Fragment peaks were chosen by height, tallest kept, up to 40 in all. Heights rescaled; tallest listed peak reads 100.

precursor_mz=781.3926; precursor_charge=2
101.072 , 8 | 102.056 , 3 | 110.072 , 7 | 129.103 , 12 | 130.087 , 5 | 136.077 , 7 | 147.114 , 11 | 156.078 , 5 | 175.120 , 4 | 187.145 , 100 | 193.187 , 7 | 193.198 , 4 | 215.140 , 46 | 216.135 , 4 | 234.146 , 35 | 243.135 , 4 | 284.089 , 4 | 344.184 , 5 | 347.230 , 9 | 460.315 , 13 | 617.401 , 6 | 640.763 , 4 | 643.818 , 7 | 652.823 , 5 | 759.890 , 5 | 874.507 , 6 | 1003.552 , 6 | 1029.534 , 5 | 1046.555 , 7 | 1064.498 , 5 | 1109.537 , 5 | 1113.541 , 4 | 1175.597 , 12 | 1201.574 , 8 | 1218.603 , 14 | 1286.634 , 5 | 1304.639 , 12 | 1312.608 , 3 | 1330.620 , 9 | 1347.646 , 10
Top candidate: TLEGDGDQ(deam)ERLISK
Match confidence: tentative
Next best: TLEGDGDQER(cit)LISK (tentative)
Too few site-determining ions to place the modification firmly.
Protein: Protein AHNAK2 (AHNAK2, Q8IVF2) | Protein positions: 232-245 | Measured neutral mass: 1560.771 Da
Fragment assignments (first sequence): a2 187.145; b2 215.140; y2 234.146; y11 1218.603; y4 460.315; y1-H2O 129.103; y1 147.114; y12 1347.646; y12-NH3 1330.620; y3 347.230; y11-NH3 1201.574; y9 1046.555; y7 874.507; b3 344.184; y1-NH3 130.087; y9-NH3 1029.534; int LE 243.135; y2-H2O 216.135; Imm-E 102.056

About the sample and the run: The origin of the sample is Homo sapiens. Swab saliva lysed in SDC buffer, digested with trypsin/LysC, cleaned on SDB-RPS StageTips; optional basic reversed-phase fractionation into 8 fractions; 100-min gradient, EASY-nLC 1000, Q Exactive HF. Conditions of this sample: material: saliva; clinical group: healthy. Peptides were generated by digestion with trypsin. Precursors were fragmented using HCD.